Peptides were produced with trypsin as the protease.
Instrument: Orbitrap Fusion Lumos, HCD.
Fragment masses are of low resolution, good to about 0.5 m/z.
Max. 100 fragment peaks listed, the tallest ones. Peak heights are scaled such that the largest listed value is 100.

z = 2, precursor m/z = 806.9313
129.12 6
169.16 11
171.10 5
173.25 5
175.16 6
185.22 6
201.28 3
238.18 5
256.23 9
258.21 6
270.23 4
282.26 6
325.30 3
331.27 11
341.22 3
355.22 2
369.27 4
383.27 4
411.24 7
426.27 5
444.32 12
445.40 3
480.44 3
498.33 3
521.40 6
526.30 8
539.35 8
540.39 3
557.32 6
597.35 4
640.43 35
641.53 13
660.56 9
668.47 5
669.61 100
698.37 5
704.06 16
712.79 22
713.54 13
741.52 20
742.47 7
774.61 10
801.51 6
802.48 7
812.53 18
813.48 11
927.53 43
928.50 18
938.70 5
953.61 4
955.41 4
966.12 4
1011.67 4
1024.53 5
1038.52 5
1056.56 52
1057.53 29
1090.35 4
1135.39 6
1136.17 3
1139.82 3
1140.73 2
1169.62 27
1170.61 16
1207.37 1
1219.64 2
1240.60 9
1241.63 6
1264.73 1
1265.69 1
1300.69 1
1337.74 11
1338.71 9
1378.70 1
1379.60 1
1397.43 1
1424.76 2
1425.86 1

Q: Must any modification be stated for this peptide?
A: No, there is none to report.

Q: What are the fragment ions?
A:
171.10  b2-H2O+
175.16  y1+
256.23  y2-H2O+
258.21  b3-H2O+
331.27  y3+
355.22  b4-H2O+
444.32  y4+ or b5+
526.30  y5-NH3+
539.35  b6-H2O+
540.39  b6-H2O+ isotope
557.32  b6+
640.43  y6+
641.53  y6+ isotope
660.56  y13-H2O++
668.47  b7-H2O+
669.61  y13++
704.06  y14-H2O++
712.79  y14++
741.52  y7+
742.47  y7+ isotope
801.51  b8+
812.53  y8+
813.48  y8+ isotope
927.53  y9+
928.50  y9+ isotope
955.41  b10-H2O+
1038.52  y10-H2O+
1056.56  y10+
1057.53  y10+ isotope
1169.62  b12+ or y11+
1240.60  y12+
1241.63  y12+ isotope
1264.73  b13-H2O+
1337.74  y13+
1338.71  y13+ isotope
1424.76  y14+
1425.86  y14+ isotope

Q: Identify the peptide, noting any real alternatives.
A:
  TSSPALEDATPVLGVR (firm)

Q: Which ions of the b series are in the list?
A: b6 and b8.